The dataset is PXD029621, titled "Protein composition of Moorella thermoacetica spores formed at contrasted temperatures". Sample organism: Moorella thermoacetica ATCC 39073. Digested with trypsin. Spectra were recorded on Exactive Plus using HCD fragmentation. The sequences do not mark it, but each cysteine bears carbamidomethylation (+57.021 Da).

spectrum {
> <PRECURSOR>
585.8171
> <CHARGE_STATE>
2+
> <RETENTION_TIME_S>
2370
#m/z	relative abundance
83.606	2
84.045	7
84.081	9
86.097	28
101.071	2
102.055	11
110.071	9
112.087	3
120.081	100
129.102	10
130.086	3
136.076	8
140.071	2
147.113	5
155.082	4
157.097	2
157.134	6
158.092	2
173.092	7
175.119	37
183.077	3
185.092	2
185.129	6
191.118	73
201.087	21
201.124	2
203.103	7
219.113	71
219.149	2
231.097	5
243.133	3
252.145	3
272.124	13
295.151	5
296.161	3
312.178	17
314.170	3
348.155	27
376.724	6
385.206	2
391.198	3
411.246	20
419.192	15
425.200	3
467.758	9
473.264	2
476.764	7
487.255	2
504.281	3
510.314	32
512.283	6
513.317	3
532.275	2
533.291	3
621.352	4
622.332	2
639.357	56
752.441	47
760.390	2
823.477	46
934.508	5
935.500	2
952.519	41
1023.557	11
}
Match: FAEALEVVHR (prob. 0.99)
Elemental formula: C53H83N15O15
Theoretical neutral mass: 1169.6193 Da
Matched intensity: 91%
Cleavages seen: 9 of 9
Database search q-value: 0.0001
Fragment matches: 120.08 imm F | 191.12 a(2) | 219.11 b(2) | 639.36 y(5) | 752.44 y(6) | 823.48 y(7) | 952.52 y(8) | 175.12 y(1) | 510.31 y(4) | 86.10 imm L/I | 348.16 b(3) | 201.09 int. AE | 411.25 y(3) | 312.18 y(2) | 419.19 b(4) | 272.12 int. AEA | 102.06 imm E | 1023.56 y(9) | 110.07 imm H | 467.76 y(8)-18(2+) | 173.09 int. AE-28 | 84.05 imm E-18 | 476.76 y(8)(2+) | 376.72 y(6)(2+) | 512.28 y(9)(2+) | 185.13 int. AL | 157.13 int. AL-28 | 934.51 y(8)-18 | 295.15 y(2)-17 | 621.35 y(5)-18 | 314.17 int. EAL | 243.13 int. LE | 296.16 int. EAL-18 | 391.20 a(4) | 183.08 int. AE-18 | 504.28 a(5) | 112.09 imm R-17 | 935.50 y(8)-17 | 158.09 y(1)-17 | 622.33 y(5)-17 | 760.39 b(7) | 532.28 b(5) | 385.21 int. AEAL